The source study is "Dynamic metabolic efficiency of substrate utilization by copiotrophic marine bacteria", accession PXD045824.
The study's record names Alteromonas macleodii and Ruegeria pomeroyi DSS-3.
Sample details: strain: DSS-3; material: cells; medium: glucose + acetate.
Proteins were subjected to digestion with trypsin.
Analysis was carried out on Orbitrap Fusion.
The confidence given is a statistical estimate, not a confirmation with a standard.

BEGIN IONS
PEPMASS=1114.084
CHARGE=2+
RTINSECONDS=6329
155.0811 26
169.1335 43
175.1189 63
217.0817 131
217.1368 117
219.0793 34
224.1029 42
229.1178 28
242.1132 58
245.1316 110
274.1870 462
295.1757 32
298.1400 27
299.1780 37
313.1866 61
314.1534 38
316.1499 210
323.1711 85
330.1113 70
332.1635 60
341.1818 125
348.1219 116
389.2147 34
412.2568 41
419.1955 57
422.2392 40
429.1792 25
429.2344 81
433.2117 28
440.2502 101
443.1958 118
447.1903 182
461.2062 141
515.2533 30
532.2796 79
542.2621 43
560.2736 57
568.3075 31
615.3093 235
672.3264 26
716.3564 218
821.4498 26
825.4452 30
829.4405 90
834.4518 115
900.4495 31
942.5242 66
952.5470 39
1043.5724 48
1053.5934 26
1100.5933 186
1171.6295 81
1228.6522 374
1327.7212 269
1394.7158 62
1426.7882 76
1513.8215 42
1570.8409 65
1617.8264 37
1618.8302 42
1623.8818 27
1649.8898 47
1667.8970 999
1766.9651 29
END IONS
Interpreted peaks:
175.1189  y1
274.1870  y2
389.2147  y3
615.3093  y5
716.3564  y6
829.4405  y7
942.5242  y8
1043.5724  y9
1100.5933  y10
1171.6295  y11
1228.6522  y12
1327.7212  y13
1426.7882  y14
1513.8215  y15
1570.8409  y16
1667.8970  y17
834.4518  y17++
1766.9651  y18
245.1316  b2
332.1635  b3
461.2062  b4
560.2736  b5
900.4495  b9
1649.8898  y17-H2O
825.4452  y17-H2O++
314.1534  b3-H2O
443.1958  b4-H2O
542.2621  b5-H2O
217.1368  a2
433.2117  a4
532.2796  a5
155.0811  internal-PG
217.0817  internal-SE
219.0793  internal-MS
224.1029  internal-PGS-H2O
229.1178  internal-EV
242.1132  internal-PGS
298.1400  internal-SEV-H2O
316.1499  internal-SEV
330.1113  internal-MSE-H2O
341.1818  internal-VPGS
348.1219  internal-MSE
440.2502  internal-PGSVV
447.1903  internal-MSEV
Ranked matches:
1. IMSEVPGSVVGAGTLITPEDVR - almost certain
PTMs: none | Calculated mass: 2226.1566 Da | Backbone bonds with an ion: 19 of 21 | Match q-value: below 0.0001 | Organism: Ruegeria pomeroyi | Measured neutral mass: 2226.153 Da | Stretches of unproven order: I1-M2, P18-E19